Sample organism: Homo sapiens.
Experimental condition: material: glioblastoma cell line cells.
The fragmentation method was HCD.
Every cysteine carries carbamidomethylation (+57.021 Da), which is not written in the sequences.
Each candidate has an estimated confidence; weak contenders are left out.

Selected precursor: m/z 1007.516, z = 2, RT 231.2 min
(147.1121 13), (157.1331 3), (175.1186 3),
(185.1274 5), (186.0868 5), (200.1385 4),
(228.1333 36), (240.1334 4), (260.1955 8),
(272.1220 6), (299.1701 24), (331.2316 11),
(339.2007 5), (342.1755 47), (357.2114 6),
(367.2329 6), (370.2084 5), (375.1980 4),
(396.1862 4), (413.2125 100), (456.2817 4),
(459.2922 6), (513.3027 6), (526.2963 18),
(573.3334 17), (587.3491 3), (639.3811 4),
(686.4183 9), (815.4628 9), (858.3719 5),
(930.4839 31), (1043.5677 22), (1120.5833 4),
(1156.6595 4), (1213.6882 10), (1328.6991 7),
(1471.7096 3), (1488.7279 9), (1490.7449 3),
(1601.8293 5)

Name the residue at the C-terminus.
Residue: lysine (K).

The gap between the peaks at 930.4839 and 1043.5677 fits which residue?
Subtraction gives 113.0838, which matches the residue mass of leucine or isoleucine (L/I) (113.0841).

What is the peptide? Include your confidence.
[Carbamyl]-ALNALCDGLIDELNQALK, 0.99

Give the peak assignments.
y1: 147.11
int AL-CO: 157.13
int AL: 185.13
int NA: 186.09
a2: 200.14
b2: 228.13
y2: 260.20
int LNA: 299.17
y3: 331.23
b3: 342.18
b4-NH3: 396.19
b4: 413.21
y4: 459.29
b5: 526.30
y5: 573.33
y6: 686.42
y7: 815.46
b8: 858.37
y8: 930.48
y9: 1043.57
y10: 1156.66
y12: 1328.70
y13-NH3: 1471.71
y13: 1488.73

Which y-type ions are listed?
y1, y2, y3, y4, y5, y6, y7, y8, y9, y10, y12 and y13.

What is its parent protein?
Enoyl-CoA hydratase, mitochondrial (ECHS1, P30084), residues 57 to 74.

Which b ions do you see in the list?
b2, b3, b4, b5 and b8.